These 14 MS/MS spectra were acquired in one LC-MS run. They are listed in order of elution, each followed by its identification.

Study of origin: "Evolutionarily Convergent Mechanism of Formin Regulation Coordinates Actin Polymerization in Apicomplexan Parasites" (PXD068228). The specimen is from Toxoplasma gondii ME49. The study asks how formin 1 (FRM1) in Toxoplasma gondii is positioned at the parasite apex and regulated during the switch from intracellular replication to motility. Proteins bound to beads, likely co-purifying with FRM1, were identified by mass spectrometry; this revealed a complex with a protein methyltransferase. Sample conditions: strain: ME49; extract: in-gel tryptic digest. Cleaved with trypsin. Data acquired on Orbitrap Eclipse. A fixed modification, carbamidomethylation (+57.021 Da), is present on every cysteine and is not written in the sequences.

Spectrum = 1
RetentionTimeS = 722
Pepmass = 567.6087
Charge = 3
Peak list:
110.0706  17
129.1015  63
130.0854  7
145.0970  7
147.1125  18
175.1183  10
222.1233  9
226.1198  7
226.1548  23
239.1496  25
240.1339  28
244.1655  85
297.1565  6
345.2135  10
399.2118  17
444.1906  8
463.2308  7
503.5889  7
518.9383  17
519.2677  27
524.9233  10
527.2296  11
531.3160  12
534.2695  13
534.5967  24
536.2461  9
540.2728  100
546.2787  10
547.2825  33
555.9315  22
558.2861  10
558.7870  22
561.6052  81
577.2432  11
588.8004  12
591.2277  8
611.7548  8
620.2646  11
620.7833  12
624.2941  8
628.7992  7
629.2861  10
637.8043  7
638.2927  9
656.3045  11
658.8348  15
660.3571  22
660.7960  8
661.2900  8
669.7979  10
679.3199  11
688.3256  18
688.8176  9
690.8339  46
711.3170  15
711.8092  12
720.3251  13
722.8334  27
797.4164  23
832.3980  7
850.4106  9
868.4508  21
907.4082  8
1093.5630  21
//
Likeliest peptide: QKGM(ox)M(ox)PQAHESVTPK
How sure: 99%
Interpreted peaks: 244.17 = y2 | 561.61 = precursor-18^3+ | 129.10 = y1-18 | 690.83 = y13-64^2+ | 547.28 = y10^2+ | 240.13 = b2-17 | 722.83 = y13^2+ | 239.15 = b2-18 | 797.42 = y7 | 226.15 = y2-18 | 660.36 = y6 | 868.45 = y8 | 1093.56 = y10 | 147.11 = y1 | 399.21 = y7^2+ | 110.07 = immonium H | 720.33 = b13-18^2+ | 531.32 = y5 | 577.24 = b10-17^2+ | 620.26 = b11-18^2+ | 669.80 = b12-18^2+ | 546.28 = precursor-64^3+ | 345.21 = y3 | 524.92 = y14^3+ | 591.23 = b5-17 | 444.19 = b4-17 | 130.09 = y1-17 | 226.12 = PQ internal | 297.16 = b3-17

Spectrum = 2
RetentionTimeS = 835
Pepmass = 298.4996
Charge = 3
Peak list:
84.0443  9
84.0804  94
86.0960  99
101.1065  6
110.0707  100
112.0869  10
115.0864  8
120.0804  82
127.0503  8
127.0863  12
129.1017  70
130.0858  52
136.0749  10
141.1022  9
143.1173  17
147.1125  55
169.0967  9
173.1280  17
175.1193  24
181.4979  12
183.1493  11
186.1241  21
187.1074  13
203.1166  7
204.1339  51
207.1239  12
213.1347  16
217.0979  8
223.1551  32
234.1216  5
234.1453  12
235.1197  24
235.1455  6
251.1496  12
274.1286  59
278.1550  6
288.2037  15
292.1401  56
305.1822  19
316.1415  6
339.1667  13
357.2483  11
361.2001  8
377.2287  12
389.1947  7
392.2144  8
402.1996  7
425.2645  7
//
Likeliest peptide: GPHIPSTGK
How sure: 99%
Interpreted peaks: 110.07 = immonium H | 86.10 = immonium L/I | 84.08 = immonium K-17 | 129.10 = y1-18 | 274.13 = b3-18 | 292.14 = b3 | 147.11 = y1 | 130.09 = y1-17 | 204.13 = y2 | 223.16 = HI-28 internal | 235.12 = PH internal | 186.12 = y2-18 | 305.18 = y3 | 187.11 = y2-17 | 251.15 = HI internal | 127.09 = a2 | 207.12 = PH-28 internal | 392.21 = y4 | 361.20 = y7-18^2+ | 203.12 = b4^2+ | 101.11 = immonium K

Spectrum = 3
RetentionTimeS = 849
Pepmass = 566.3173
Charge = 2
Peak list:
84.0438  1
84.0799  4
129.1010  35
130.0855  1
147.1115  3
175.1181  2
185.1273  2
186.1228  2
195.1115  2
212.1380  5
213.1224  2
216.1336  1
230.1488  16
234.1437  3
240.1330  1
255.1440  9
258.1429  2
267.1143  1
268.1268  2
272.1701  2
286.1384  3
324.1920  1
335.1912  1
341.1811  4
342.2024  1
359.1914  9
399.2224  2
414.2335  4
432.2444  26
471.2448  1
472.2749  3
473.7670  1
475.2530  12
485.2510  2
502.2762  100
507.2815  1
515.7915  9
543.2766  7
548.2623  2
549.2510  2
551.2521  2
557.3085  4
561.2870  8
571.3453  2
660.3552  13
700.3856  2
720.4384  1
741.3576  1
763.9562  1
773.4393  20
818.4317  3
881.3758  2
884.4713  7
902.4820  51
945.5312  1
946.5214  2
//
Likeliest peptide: TKELVEPTSK
How sure: 99%
Interpreted peaks: 902.48 = y8 | 129.10 = y1-18 | 432.24 = y4 | 773.44 = y7 | 230.15 = b2 | 660.36 = y6 | 359.19 = b3 | 515.79 = y9^2+ | 561.29 = y5 | 884.47 = y8-18 | 543.28 = y5-18 | 212.14 = b2-18 | 557.31 = precursor-18^2+ | 341.18 = b3-18 | 414.23 = y4-18 | 84.08 = immonium K-17 | 234.14 = y2 | 472.27 = b4 | 286.14 = PTS internal | 147.11 = y1 | 399.22 = b7^2+ | 571.35 = b5 | 213.12 = b2-17 | 700.39 = b6 | 268.13 = PTS-18 internal | 258.14 = KE internal | 507.28 = y9-17^2+ | 240.13 = KE-18 internal | 84.04 = immonium E-18 | 335.19 = y3 | 216.13 = y2-18 | 342.20 = ELV internal | 324.19 = ELV-18 internal | 130.09 = y1-17 | 471.24 = ELVE internal

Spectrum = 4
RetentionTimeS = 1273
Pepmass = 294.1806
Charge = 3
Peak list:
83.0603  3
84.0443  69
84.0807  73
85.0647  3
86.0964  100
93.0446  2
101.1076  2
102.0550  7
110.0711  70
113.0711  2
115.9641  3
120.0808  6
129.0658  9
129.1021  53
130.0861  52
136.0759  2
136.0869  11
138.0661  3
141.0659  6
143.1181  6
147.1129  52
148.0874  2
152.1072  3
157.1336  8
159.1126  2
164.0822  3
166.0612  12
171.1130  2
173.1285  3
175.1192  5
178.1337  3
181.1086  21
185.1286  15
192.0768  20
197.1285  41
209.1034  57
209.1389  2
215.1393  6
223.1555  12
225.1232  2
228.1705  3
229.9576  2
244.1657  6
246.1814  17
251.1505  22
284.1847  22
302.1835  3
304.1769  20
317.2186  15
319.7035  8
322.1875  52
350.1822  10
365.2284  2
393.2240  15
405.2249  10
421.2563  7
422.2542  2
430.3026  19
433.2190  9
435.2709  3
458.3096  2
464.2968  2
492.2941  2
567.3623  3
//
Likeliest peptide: ELAHLAVK
How sure: 99%
Interpreted peaks: 86.10 = immonium L/I | 84.08 = immonium K-17 | 110.07 = immonium H | 84.04 = immonium E-18 | 129.10 = y1-18 | 130.09 = y1-17 | 147.11 = y1 | 322.19 = LAH internal | 284.18 = y5^2+ | 430.30 = y4 | 246.18 = y2 | 317.22 = y3 | 393.22 = AHLA internal | 433.22 = b4-18 | 319.70 = y6^2+ | 102.06 = a1 | 421.26 = HLAV internal | 215.14 = a2 | 567.36 = y5 | 228.17 = y2-18 | 435.27 = LAHL internal | 101.11 = immonium K | 159.11 = y3^2+ | 225.12 = b2-18

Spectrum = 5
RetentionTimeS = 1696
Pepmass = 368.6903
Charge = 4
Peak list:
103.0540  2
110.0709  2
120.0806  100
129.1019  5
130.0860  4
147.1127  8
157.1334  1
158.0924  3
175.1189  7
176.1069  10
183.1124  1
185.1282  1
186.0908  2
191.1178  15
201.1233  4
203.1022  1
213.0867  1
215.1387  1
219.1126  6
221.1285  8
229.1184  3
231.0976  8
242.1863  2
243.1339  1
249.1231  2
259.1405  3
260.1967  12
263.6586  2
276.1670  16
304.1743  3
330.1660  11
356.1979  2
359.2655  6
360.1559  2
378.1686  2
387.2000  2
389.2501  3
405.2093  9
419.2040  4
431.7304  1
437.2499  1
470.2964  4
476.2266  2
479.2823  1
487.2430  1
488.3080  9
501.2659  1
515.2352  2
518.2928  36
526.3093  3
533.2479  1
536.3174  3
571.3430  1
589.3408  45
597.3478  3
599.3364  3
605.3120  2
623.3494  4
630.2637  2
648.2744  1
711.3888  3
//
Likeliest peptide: RFDGGDLNAHTIR
How sure: 95%
Interpreted peaks: 120.08 = immonium F | 176.11 = y4^3+ | 175.12 = y1 | 419.20 = b3 | 526.31 = y4 | 158.09 = y1-17 | 304.17 = b2 | 389.25 = y3 | 597.35 = y5 | 711.39 = y6 | 263.66 = y4^2+ | 515.24 = b5-18 | 110.07 = immonium H | 356.20 = y6^2+ | 476.23 = b4 | 630.26 = b6-18 | 533.25 = b5 | 648.27 = b6

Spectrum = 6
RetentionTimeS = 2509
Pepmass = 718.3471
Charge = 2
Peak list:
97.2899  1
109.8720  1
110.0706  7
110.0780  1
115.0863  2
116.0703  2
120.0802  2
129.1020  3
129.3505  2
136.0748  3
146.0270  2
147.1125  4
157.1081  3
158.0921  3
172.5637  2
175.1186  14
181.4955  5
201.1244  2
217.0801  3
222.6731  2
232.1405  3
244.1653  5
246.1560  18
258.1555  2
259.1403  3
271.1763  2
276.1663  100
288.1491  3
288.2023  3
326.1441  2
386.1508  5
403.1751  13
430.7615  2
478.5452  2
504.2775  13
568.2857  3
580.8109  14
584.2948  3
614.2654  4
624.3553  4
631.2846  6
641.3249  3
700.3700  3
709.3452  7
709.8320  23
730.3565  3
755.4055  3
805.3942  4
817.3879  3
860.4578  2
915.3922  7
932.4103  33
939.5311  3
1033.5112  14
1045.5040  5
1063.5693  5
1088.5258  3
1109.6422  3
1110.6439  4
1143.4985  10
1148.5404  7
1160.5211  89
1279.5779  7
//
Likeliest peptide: RMDVEVSDIDTR
How sure: 99%
Interpreted peaks: 276.17 = y2 | 1160.52 = b10 | 932.41 = b8 | 709.83 = precursor-17^2+ | 1033.51 = y9 | 175.12 = y1 | 504.28 = y4 | 403.18 = b3 | 1143.50 = b10-17 | 915.39 = b8-17 | 1148.54 = y10 | 709.35 = precursor-18^2+ | 1279.58 = y11 | 631.28 = b5 | 1045.50 = b9 | 386.15 = b3-17 | 805.39 = y7 | 614.27 = b5-17 | 817.39 = b7 | 259.14 = y2-17 | 730.36 = b6 | 158.09 = y1-17 | 157.11 = y1-18 | 288.15 = b2 | 217.08 = DT internal | 258.16 = y2-18

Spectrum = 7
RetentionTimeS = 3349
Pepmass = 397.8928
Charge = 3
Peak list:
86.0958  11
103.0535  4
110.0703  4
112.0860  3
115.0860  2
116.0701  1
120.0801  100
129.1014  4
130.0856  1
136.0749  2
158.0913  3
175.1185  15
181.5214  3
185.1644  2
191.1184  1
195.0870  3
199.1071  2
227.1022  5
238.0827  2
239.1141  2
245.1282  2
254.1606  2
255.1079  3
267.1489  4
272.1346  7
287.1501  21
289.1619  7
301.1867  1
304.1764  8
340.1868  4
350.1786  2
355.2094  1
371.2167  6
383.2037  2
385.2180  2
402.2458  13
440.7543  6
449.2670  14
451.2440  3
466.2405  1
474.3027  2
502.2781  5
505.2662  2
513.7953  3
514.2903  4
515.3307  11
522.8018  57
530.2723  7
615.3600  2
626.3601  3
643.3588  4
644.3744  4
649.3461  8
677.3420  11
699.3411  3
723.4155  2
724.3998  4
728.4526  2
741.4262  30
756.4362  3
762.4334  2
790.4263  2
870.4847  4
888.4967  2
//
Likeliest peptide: FFRPELLNR
How sure: 99%
Interpreted peaks: 120.08 = immonium F | 522.80 = y8^2+ | 741.43 = y6 | 175.12 = y1 | 449.27 = y7^2+ | 402.25 = y3 | 515.33 = y4 | 86.10 = immonium L/I | 677.34 = b5 | 649.35 = a5 | 304.18 = FR internal | 289.16 = y2 | 272.13 = y2-17 | 530.27 = FRPE internal | 440.75 = y7-17^2+ | 371.22 = y6^2+ | 227.10 = PE internal | 514.29 = y8-17^2+ | 644.37 = y5 | 724.40 = y6-17 | 267.15 = a2 | 340.19 = PEL internal | 112.09 = immonium R-17 | 626.36 = y5-18 | 158.09 = y1-17 | 513.80 = y8-18^2+ | 451.24 = b3 | 199.11 = PE-28 internal | 385.22 = y3-17 | 762.43 = a6 | 790.43 = b6 | 723.42 = y6-18 | 383.20 = RPE internal | 254.16 = RP internal

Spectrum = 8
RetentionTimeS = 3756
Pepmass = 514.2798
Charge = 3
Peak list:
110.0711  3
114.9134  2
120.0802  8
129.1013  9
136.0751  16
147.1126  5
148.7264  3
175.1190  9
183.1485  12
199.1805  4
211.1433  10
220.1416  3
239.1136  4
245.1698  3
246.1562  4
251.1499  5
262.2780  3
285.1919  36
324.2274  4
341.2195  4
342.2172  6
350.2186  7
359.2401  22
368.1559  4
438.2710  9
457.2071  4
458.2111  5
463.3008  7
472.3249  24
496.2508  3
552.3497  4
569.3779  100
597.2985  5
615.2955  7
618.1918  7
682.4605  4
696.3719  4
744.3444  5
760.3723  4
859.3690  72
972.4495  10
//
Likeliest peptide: KIDEEEDIPLIAR
How sure: 99%
Interpreted peaks: 569.38 = y5 | 859.37 = b7 | 285.19 = y5^2+ | 472.32 = y4 | 359.24 = y3 | 183.15 = IP-28 internal | 972.45 = b8 | 211.14 = IP internal | 175.12 = y1 | 615.30 = b5 | 342.22 = y3-17 | 744.34 = b6 | 552.35 = y5-17 | 246.16 = y2 | 324.23 = IPL internal | 682.46 = y6

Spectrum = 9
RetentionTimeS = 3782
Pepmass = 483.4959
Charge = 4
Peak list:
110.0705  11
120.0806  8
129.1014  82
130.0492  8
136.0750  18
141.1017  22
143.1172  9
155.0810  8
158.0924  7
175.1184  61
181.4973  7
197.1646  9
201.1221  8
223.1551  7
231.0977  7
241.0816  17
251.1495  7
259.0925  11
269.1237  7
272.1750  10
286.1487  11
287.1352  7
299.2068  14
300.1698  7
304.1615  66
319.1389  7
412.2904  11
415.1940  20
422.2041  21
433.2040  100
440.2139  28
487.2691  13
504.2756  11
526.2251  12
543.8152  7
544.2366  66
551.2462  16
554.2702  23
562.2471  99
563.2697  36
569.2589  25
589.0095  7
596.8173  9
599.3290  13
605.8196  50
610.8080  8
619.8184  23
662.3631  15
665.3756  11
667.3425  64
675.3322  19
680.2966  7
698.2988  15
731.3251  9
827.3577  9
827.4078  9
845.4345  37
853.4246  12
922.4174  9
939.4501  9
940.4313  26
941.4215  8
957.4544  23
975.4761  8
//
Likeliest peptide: EAKEEEELKGLLEEER
How sure: 99%
Interpreted peaks: 433.20 = y3 | 562.25 = y4 | 304.16 = y2 | 544.24 = y4-18 | 175.12 = y1 | 845.43 = y7 | 563.27 = b10-18^2+ | 440.21 = b4-18 | 940.43 = b8-18 | 569.26 = b5-18 | 619.82 = b11-18^2+ | 415.19 = y3-18 | 675.33 = y5 | 241.08 = EE-18 internal | 698.30 = b6-18 | 299.21 = LKG internal | 487.27 = y8^2+ | 599.33 = y10-18^2+ | 259.09 = EE internal | 286.15 = y2-18 | 412.29 = LKGL internal | 158.09 = y1-17 | 287.14 = y2-17 | 543.82 = y9^2+ | 231.10 = EE-28 internal

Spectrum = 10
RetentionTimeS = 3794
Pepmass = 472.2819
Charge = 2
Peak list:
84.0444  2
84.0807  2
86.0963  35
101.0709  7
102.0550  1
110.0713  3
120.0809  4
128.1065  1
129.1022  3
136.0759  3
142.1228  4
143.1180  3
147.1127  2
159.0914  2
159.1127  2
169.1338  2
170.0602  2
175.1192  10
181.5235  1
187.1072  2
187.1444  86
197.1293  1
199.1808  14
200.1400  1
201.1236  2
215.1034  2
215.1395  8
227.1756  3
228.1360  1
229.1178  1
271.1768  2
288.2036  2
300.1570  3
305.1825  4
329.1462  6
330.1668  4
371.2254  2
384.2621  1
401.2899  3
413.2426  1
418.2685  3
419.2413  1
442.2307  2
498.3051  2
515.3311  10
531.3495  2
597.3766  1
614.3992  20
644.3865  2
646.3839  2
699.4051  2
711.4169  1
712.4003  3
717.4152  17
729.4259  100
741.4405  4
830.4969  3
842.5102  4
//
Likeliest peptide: TIDVNLLR
How sure: 99%
Interpreted peaks: 729.43 = y6 | 187.14 = a2 | 86.10 = immonium L/I | 614.40 = y5 | 175.12 = y1 | 515.33 = y4 | 215.14 = b2 | 329.15 = DVN internal | 842.51 = y7 | 330.17 = b3 | 712.40 = y6-17 | 401.29 = y3 | 442.23 = IDVN internal | 187.11 = DV-28 internal | 498.31 = y4-17 | 271.18 = y2-17 | 288.20 = y2 | 201.12 = ID-28 internal | 215.10 = DV internal | 229.12 = ID internal | 711.42 = y6-18 | 413.24 = y7-17^2+ | 197.13 = b2-18 | 384.26 = y3-17 | 228.14 = NL internal | 597.38 = y5-17 | 200.14 = NL-28 internal
Probably mixed in: LIADLIGTK (2+), giving 147.11 = y1 | 227.18 = b2 | 305.18 = y3 | 418.27 = y4 | 531.35 = y5 | 717.42 = y7 | 830.50 = y8

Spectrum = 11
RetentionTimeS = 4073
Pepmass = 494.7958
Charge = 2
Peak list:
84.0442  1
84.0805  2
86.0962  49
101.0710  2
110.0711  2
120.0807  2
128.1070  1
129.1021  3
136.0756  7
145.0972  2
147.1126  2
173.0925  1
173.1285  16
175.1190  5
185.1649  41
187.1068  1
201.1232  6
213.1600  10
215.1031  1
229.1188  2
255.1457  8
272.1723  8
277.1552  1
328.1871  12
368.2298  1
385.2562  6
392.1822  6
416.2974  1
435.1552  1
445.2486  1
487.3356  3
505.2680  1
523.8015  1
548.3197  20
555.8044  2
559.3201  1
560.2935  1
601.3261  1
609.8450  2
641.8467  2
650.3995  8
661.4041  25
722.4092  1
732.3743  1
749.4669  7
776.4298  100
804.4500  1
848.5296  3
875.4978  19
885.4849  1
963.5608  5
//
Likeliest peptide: IVDLYIPR
How sure: 99%
Interpreted peaks: 776.43 = y6 | 86.10 = immonium L/I | 185.16 = a2 | 661.40 = y5 | 548.32 = y4 | 875.50 = y7 | 328.19 = b3 | 213.16 = b2 | 255.15 = y2-17 | 272.17 = y2 | 136.08 = immonium Y | 385.26 = y3 | 201.12 = DL-28 internal | 392.18 = DLY internal | 175.12 = y1 | 229.12 = DL internal | 215.10 = VD internal | 277.16 = LY internal | 368.23 = y3-17 | 505.27 = DLYI internal | 187.11 = VD-28 internal

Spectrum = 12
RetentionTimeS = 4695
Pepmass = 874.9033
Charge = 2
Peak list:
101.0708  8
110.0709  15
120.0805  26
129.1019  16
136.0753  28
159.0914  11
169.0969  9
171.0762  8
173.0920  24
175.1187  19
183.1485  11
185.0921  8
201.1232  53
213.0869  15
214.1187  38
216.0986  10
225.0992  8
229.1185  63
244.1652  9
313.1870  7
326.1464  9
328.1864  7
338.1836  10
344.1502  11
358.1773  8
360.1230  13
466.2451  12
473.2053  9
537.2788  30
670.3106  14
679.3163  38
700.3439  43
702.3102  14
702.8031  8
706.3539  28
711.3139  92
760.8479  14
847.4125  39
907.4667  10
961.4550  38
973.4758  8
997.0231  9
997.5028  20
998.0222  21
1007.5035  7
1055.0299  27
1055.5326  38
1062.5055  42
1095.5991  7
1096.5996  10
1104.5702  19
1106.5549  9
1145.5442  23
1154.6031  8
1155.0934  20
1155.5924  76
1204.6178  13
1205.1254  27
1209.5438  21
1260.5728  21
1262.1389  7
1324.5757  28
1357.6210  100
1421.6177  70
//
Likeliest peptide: DLVPDM(ox)TNFYAQYR
How sure: 99%
Interpreted peaks: 1357.62 = y11-64 | 711.31 = y11^2+ | 1421.62 = y11 | 229.12 = b2 | 201.12 = a2 | 700.34 = y5 | 1062.51 = y8 | 847.41 = y6 | 961.46 = y7 | 679.32 = y11-64^2+ | 537.28 = y4 | 1324.58 = y10 | 136.08 = immonium Y | 120.08 = immonium F | 1145.54 = y9-64 | 1260.57 = y10-64 | 1209.54 = y9 | 175.12 = y1 | 213.09 = PD internal | 760.85 = y12^2+ | 702.31 = y11-18^2+ | 360.12 = PDM(ox) internal | 466.25 = y3 | 216.10 = TN internal | 338.18 = y2 | 185.09 = PD-28 internal | 702.80 = y11-17^2+ | 101.07 = immonium Q | 328.19 = b3

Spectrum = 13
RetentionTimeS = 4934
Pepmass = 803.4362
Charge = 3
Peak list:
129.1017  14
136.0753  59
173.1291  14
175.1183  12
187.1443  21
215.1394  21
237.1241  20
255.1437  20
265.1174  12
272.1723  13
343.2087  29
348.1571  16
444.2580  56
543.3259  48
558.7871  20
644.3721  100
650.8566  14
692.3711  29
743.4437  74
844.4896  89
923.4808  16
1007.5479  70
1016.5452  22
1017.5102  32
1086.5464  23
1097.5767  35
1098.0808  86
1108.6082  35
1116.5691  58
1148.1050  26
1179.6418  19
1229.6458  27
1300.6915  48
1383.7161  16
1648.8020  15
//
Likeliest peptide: ITYGVDRPDVLATYTVTVTAPR
How sure: 99%
Interpreted peaks: 644.37 = y6 | 844.49 = y8 | 1098.08 = y20^2+ M+1 | 743.44 = y7 | 1007.55 = y9 | 136.08 = immonium Y | 1116.57 = b10 | 444.26 = y4 | 1300.69 = b12 | 543.33 = y5 | 1108.61 = y10 | 1097.58 = y20^2+ | 1017.51 = b9 | 692.37 = b13-18^2+ | 343.21 = y3 | 1229.65 = b11 | 1148.11 = y21^2+ | 215.14 = b2 | 187.14 = a2 | 558.79 = b10^2+ | 237.12 = TY-28 internal | 255.14 = y2-17 | 1179.64 = y11 | 1383.72 = b13-18 | 1648.80 = b15-17 | 650.86 = b12^2+ | 272.17 = y2 | 265.12 = TY internal | 175.12 = y1

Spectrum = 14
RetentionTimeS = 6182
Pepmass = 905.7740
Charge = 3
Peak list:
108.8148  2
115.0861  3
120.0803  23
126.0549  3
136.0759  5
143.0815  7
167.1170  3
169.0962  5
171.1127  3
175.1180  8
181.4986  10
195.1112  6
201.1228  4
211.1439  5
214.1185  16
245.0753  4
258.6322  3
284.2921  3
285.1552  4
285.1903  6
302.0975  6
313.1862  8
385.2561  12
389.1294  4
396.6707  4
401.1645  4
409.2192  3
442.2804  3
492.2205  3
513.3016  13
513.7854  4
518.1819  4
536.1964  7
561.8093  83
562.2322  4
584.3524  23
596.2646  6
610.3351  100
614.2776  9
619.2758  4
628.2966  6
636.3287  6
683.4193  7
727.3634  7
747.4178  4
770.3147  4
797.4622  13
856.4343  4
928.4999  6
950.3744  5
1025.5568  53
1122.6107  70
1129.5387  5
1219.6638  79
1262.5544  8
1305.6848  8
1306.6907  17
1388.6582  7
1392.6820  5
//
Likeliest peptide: AAAVADDIFGSEDFSPPPMNVAGAPLR
How sure: 99%
Interpreted peaks: 610.34 = y12^2+ | 561.81 = y11^2+ | 1219.66 = y12 | 1122.61 = y11 | 1025.56 = y10 | 584.35 = y6 | 120.08 = immonium F | 1306.69 = y13 | 214.12 = b3 | 797.46 = y8 | 385.26 = y3 | 614.28 = b7 | 1262.55 = b13 | 313.19 = b4 | 175.12 = y1 | 143.08 = b2 | 683.42 = y7 | 727.36 = b8 | 285.19 = a4 | 928.50 = y9 | 302.10 = ADD internal | 596.26 = b7-18 | 195.11 = PP internal | 211.14 = PL internal | 169.10 = AP internal | 401.16 = VADD internal | 285.16 = NVA internal | 245.08 = ED internal | 389.13 = GSED internal | 167.12 = PP-28 internal | 171.11 = AV internal | 115.09 = a2